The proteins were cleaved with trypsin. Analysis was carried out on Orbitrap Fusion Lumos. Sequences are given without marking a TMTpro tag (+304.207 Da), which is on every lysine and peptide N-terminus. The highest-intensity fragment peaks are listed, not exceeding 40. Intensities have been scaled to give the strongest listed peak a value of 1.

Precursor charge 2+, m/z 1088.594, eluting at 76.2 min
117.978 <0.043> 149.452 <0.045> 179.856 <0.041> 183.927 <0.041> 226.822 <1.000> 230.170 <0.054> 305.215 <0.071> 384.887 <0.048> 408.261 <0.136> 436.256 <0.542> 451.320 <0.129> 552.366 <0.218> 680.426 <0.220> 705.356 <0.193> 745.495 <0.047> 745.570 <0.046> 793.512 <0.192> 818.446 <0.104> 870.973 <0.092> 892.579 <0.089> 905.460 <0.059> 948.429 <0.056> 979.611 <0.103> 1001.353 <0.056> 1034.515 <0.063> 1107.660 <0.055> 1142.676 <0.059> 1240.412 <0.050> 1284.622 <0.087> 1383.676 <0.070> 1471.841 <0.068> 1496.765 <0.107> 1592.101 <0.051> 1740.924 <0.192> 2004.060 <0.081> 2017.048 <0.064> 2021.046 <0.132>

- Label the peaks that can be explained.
  451.320 (y1); 552.366 (y2); 680.426 (y3); 793.512 (y4); 892.579 (y5); 979.611 (y6); 1142.676 (y7); 1471.841 (y10); 1740.924 (y13); 870.973 (y13^2+); 436.256 (b1); 705.356 (b4); 818.446 (b5); 1034.515 (b7); 1284.622 (b9); 1383.676 (b10); 1496.765 (b11); 408.261 (a1); 305.215 (intact tag)

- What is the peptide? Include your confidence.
  MPGDLSEYSVIQTK
Estimated probability: 99%
Runners-up: none

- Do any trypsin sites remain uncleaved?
  There are none.

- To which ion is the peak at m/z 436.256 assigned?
  At m/z 436.256: b1, corresponding to the first residue (M), charge 1+.

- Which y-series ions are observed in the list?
  y1, y2, y3, y4, y5, y6, y7, y10 and y13.

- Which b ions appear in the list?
  b1, b4, b5, b7, b9, b10 and b11.